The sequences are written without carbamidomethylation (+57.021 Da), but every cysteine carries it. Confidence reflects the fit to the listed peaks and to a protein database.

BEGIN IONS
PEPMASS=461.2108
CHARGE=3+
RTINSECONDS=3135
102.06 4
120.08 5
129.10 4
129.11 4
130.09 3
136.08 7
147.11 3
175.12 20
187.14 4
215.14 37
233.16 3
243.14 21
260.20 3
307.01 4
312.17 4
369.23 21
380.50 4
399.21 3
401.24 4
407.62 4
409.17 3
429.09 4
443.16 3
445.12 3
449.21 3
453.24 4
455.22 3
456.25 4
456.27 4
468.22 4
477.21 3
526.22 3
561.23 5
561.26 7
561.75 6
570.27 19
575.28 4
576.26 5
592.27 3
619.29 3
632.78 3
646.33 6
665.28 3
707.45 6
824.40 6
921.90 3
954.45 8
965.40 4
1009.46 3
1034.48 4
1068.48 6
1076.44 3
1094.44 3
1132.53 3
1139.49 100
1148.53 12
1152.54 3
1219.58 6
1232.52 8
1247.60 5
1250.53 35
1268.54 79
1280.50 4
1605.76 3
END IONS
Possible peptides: not identified

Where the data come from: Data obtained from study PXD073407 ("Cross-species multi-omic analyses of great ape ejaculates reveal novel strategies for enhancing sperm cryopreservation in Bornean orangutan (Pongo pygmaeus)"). The study covers Pan troglodytes and Pongo pygmaeus. Conditions of this sample: material: sperm cells. The proteins had been digested by trypsin. MS/MS acquired on Orbitrap Fusion.